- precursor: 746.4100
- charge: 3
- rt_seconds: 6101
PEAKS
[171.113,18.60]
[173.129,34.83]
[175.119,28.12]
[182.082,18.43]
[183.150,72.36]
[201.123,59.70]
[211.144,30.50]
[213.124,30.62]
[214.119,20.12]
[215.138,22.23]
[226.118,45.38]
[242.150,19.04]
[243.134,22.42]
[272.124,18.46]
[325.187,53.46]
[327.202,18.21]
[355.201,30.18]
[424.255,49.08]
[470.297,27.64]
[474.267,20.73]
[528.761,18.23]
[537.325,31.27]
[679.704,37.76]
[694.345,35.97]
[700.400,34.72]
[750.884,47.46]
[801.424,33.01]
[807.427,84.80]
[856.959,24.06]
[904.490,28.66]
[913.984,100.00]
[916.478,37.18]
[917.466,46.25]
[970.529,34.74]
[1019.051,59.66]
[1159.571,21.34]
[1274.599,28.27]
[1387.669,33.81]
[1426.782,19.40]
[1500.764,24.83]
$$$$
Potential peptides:
1. ISPINVILLDDDKNNVEVAR: 99%
PTMs: none | Formula: C97H165N27O33 | Share of listed intensity explained: 68% | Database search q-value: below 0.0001 | Measured neutral mass: 2236.208 Da | Stretches of unproven order: I1-S2, D11-K13, N14-V16, E17-A19
Peak annotations:
913.984  y16^2+
807.427  y14^2+
183.150  internal-PI-CO
201.123  b2
1019.051  y18^2+
325.187  internal-PIN
424.255  internal-PINV
750.884  y13^2+
679.704  y18^3+
694.345  y12^2+
173.129  a2
970.529  y17^2+
1387.669  y12
801.424  y7
211.144  internal-PI
1274.599  y11
175.119  y1
1500.764  y13
856.959  y15^2+
1159.571  y10
474.267  y4
214.119  internal-NV
171.113  internal-VA
327.202  internal-INV

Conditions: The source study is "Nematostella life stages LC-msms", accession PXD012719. The material is from Nematostella vectensis. The protease here was trypsin. Measured on Q Exactive (HCD).